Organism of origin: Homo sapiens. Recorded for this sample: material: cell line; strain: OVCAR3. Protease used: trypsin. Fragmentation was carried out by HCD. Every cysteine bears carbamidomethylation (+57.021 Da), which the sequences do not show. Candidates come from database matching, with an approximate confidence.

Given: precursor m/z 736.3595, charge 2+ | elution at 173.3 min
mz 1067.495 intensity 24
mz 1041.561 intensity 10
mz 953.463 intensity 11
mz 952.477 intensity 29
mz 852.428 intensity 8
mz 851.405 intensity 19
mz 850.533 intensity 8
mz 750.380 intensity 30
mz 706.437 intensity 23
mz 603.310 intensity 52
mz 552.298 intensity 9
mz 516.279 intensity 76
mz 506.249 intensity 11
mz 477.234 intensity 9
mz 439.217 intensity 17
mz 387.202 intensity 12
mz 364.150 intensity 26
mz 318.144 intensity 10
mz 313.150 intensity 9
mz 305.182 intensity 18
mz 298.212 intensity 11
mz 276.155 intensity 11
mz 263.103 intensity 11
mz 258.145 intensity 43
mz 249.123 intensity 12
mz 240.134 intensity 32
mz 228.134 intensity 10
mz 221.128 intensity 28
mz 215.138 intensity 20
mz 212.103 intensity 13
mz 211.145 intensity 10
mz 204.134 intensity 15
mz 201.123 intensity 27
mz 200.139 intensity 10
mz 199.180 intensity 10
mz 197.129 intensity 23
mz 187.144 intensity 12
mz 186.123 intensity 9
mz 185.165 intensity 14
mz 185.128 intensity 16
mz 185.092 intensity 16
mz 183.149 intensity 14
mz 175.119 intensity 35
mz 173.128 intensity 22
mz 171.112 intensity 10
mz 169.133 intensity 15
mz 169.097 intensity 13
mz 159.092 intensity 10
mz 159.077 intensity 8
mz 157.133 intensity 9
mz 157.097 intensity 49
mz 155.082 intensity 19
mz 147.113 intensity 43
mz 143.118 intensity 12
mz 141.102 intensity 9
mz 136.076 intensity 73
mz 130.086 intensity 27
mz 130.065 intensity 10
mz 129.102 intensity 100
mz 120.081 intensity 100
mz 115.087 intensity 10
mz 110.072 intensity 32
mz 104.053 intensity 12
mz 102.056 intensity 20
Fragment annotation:
147.113  y1
204.134  y2
305.182  y3
516.279  y5
603.310  y6
750.380  y7
952.477  y9
1067.495  y10
157.097  b1
258.145  b2
130.086  y1-NH3
186.123  y2-H2O
240.134  b2-H2O
387.202  b3-H2O
129.102  a1
159.077  int(TG)
185.092  int(SP)
212.103  int(PN)
221.128  int(TF-CO)
249.123  int(TF)
263.103  int(FD)
313.150  int(PNT)
364.150  int(TFD)
120.081  F immonium
Candidate: (+43.01)-LTFDTTFSPNTGK
Estimated confidence: 99%
Competing matches: nothing close
Molecular formula: C65H98N16O23
Calculated mass: 1470.6991 Da
Precursor error: +3.6 ppm
Matched intensity: 55%
Protein match: Non-selective voltage-gated ion channel VDAC2 (VDAC2, P45880)
Location: 108-120
Taxon: Homo sapiens
Observed mass: 1470.704 Da
Order taken from the database: P9-N10